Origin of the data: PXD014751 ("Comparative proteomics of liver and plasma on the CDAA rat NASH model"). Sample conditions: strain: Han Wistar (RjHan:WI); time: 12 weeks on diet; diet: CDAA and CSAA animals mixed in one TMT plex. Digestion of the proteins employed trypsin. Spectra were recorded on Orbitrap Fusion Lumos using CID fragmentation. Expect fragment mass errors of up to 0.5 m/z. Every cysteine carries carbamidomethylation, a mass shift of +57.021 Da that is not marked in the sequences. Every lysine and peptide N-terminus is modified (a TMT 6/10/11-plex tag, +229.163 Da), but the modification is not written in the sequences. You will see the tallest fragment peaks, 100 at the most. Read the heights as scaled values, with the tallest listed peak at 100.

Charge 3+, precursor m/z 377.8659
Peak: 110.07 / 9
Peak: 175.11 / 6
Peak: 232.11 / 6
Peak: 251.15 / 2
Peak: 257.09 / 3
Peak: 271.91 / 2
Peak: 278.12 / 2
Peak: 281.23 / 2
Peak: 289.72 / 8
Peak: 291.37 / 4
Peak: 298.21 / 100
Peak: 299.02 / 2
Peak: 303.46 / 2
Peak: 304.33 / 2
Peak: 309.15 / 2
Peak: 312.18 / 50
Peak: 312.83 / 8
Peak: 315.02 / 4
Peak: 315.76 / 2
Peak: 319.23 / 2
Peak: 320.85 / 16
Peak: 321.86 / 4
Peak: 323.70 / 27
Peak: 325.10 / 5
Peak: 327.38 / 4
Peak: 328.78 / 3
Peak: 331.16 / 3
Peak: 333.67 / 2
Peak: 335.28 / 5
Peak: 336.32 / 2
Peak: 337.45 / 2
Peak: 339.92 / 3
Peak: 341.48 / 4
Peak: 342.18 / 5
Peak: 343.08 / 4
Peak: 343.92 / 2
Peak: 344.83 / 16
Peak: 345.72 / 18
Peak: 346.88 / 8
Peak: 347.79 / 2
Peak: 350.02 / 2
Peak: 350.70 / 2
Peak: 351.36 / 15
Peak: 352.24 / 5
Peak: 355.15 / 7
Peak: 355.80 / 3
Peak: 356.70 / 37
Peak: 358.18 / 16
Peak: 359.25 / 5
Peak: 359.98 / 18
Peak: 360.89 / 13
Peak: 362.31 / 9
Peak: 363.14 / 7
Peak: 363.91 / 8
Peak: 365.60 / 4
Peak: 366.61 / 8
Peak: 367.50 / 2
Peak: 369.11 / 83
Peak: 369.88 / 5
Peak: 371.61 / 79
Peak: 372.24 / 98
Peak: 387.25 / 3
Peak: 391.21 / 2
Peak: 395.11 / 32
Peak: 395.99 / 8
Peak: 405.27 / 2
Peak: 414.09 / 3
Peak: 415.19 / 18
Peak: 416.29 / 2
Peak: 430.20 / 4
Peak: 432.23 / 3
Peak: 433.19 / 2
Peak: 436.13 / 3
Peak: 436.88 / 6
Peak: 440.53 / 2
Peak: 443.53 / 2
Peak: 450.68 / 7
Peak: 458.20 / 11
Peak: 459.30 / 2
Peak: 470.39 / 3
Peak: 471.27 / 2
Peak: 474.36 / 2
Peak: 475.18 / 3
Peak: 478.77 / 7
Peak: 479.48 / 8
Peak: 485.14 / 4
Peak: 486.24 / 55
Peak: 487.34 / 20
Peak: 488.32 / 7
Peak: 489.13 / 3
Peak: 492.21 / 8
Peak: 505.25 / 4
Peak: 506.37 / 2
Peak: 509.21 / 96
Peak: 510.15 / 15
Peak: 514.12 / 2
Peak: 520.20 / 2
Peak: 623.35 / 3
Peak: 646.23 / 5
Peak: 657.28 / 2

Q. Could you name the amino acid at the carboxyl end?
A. It is arginine (R).

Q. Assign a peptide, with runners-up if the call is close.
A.
* GQAHNYGR | near certain

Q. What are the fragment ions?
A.
372.24	p-H2O+++
509.21	y4
369.11	b5++
486.24	b3
312.18	b4++
395.11	y3
323.70	y5++
487.34	b3 isotope
415.19	b2
510.15	y4 isotope
458.20	a3
110.07	H immonium
395.99	y3 isotope
492.21	y4-NH3
232.11	y2
175.11	y1
646.23	y5
623.35	b4
416.29	b2 isotope

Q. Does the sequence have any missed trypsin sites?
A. None.

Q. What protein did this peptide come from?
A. Peroxisomal ATPase PEX1 (Pex1, D3ZZB2), residues 197 to 204.